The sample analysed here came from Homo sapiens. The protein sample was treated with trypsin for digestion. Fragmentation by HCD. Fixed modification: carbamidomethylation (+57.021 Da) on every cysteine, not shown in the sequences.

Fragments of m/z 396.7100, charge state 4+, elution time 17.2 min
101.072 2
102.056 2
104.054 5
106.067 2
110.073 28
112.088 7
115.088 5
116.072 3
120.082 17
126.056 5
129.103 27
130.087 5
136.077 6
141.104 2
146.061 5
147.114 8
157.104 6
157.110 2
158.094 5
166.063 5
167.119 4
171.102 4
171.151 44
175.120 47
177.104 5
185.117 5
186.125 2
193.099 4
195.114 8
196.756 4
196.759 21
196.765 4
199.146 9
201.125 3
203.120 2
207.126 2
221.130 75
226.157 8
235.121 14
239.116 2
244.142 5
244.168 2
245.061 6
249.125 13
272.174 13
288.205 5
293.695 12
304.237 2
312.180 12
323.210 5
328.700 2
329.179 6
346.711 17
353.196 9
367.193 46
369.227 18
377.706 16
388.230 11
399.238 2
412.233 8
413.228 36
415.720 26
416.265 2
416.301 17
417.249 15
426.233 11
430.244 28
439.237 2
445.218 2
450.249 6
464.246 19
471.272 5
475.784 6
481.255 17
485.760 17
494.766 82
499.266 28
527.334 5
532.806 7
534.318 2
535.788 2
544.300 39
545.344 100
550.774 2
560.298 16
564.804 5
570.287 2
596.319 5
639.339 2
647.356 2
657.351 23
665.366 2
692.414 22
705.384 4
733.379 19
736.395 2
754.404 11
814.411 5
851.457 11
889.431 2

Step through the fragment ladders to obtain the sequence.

Precursor: m/z 396.7100; charge: 4+; neutral mass: 1582.811 Da.

y series from the C-terminal end, starting value H2O + H+ (19.018):
y1 175.120: +156.102 = R
y2 312.180: +137.060 = H
y3 413.228: +101.048 = T
y4 560.298: +147.070 = F
y5 657.351: +97.053 = P
y6 754.404: +97.053 = P
y7 851.457: +97.053 = P
From the last y ion to the whole peptide (MH+): 732.36 = a gap, not read here

b ladder (N-terminus first), start = proton (1.007):
b2 244.142: +243.135 = a gap, perhaps D + K, or R + S
b4 412.233: +168.091 = a gap, perhaps A + P
b5 499.266: +87.033 = S
b6 596.319: +97.053 = P
b7 733.379: +137.060 = H

These steps get as far as {243.135}{168.091}SPHPPPFTHR, leaving the gaps open.

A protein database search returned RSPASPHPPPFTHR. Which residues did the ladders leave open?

243.135: RS, 243.133 by calculation
168.091: PA, 168.090 by calculation
The whole peptide comes to 1582.812 Da, against 1582.811 measured.

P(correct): 0.90
Marked peaks:
175.12 y1
312.18 y2
413.23 y3
560.30 y4
657.35 y5
329.18 y5(2+)
754.40 y6
377.71 y6(2+)
851.46 y7
426.23 y7(2+)
494.77 y8(2+)
244.14 b2
171.10 b3(2+)
412.23 b4
499.27 b5
596.32 b6
733.38 b7
367.19 b7(2+)
415.72 b8(2+)
464.25 b9(2+)
157.11 y1-18
158.09 y1-17
639.34 y5-18
736.40 y6-18
485.76 y8-18(2+)
481.26 b5-18
471.27 a5
705.38 a7
167.12 internal PP-28
195.11 internal PP
207.13 internal PH-28
221.13 internal FT-28
235.12 internal PH
239.12 internal TH
249.13 internal FT
439.24 internal PPPF
110.07 imm H
112.09 imm R-17
120.08 imm F